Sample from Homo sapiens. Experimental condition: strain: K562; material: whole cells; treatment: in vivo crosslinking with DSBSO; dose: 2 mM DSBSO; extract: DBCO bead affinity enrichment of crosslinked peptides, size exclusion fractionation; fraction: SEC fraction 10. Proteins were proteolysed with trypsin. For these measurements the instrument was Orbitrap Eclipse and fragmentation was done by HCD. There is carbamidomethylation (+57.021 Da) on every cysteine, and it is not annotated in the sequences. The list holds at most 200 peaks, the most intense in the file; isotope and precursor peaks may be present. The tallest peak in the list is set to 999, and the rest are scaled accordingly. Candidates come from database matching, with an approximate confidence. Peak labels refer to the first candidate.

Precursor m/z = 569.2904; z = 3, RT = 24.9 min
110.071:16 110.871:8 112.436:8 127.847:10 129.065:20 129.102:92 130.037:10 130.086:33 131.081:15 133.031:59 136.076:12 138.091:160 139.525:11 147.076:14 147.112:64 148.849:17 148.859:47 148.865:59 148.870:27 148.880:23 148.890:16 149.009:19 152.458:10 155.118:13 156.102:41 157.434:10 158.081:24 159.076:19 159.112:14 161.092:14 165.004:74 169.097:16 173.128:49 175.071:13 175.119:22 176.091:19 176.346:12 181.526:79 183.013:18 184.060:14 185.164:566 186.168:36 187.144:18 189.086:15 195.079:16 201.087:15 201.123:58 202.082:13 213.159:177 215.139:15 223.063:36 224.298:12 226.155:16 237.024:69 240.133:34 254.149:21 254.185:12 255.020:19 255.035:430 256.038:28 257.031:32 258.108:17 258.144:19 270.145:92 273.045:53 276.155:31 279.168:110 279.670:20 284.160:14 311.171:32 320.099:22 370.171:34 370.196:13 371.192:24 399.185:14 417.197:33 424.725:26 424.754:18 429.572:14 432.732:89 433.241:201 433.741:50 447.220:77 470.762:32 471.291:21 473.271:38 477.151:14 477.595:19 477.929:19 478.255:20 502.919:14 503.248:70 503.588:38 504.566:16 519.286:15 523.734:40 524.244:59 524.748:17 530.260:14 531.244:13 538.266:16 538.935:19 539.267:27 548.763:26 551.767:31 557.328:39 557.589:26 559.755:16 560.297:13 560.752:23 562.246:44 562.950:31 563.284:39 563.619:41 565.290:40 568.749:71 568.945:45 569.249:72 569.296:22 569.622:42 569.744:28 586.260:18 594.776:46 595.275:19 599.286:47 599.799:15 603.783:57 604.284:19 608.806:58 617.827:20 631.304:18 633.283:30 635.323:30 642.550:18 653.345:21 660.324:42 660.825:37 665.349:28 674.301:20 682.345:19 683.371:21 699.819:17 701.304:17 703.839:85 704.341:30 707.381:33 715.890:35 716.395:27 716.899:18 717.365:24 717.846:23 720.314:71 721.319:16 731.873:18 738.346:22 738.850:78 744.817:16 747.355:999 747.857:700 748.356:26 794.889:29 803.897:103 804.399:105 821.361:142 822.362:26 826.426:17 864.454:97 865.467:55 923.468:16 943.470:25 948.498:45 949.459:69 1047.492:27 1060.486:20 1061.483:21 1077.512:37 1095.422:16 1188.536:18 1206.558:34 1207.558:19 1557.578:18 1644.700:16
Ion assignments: y1 147.11 | y2 276.16 | y4 447.22 | y5 562.25 | y6 633.28 | y7 720.31 | y8 821.36 | y9 949.46 | y10 1077.51 | y11 1206.56 | y11^2 603.78 | y12^2 660.32 | y13^2 703.84 | y14^2 747.36 | y15^2 803.90 | b2 213.16 | y1-H2O 129.10 | y1-NH3 130.09 | y2-H2O 258.14 | y10-NH3 1060.49 | y10-H2O^2 530.26 | y11-H2O^2 594.78 | y14-H2O^2 738.35 | y14-NH3^2 738.85 | y15-H2O^2 794.89 | a2 185.16 | prec-H2O^3 563.28 | internal SA-CO 131.08 | internal SS-CO 147.08 | internal SA 159.08 | internal TS-CO 161.09 | internal IS-CO 173.13 | internal SS 175.07 | internal TS 189.09 | internal IS 201.12 | internal EQ 258.11 | internal IEQ 371.19 | internal SSIE 417.20 | a2 isotope 186.17 | prec-H2O^3 isotope 563.62 | y11-H2O^2 isotope 595.28 | y11^2 isotope 604.28 | y12^2 isotope 660.83 | y13^2 isotope 704.34 | y7 isotope 721.32 | y14^2 isotope 747.86 | y14^2 2nd isotope 748.36 | y15^2 isotope 804.40 | y8 isotope 822.36 | y10-NH3 isotope 1061.48 | y11 isotope 1207.56
Best candidate: VISSIEQKTSADGNEK
P(correct): 99%
Mods: none
Explained intensity: 50%
Cleavages seen: 14 of 15
Protein's organism: Homo sapiens
Neutral mass: 1704.849 Da
Order not shown by the fragments: G13-N14